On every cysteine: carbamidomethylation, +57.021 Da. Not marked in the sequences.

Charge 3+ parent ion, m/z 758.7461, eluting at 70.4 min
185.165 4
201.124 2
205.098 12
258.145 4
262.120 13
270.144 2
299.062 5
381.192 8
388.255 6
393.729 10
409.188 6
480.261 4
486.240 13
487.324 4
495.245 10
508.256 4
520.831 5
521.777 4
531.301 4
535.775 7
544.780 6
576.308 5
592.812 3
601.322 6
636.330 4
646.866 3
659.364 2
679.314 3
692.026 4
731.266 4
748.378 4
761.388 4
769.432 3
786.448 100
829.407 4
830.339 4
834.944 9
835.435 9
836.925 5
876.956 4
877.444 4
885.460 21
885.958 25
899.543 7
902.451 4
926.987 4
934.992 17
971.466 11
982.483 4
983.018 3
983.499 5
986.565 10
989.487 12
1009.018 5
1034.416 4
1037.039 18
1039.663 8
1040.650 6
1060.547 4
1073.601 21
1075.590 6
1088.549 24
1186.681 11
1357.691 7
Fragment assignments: 786.448 [y_7], 1088.549 [b_9], 1073.601 [y_10], 486.240 [b_8-H2O++], 989.487 [b_8], 1186.681 [y_11], 971.466 [b_8-H2O], 393.729 [y_7++], 986.565 [y_9], 495.245 [b_8++], 535.775 [b_9-H2O++], 899.543 [y_8], 1357.691 [b_12-H2O], 544.780 [b_9++], 601.322 [b_10++], 576.308 [y_5], 902.451 [b_7], 531.301 [b_4], 636.330 [b_11-NH3++], 592.812 [b_10-NH3++], 201.124 [internal-LS], 659.364 [b_5]
Assignment: NRLFQENSVLSSLPLNSLSR (very strong, 99%)
Modified residues: none | Molecular formula: C98H164N30O32 | Calculated monoisotopic mass: 2273.2128 Da | Share of listed intensity explained: 51% | From protein: Renin receptor (ATP6AP2, O75787) | Position in protein: 156-175 | Protein's organism: Homo sapiens | Measured neutral mass: 2273.216 Da | Order taken from the database: N1-F4, E6-N7, P14-L15, N16-R20

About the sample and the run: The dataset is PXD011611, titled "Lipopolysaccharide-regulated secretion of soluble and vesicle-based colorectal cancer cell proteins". The sample was obtained from Homo sapiens. The sample: health: colorectal cancer. The digesting enzyme was trypsin. Instrument used: Q Exactive. Fragmentation used: HCD.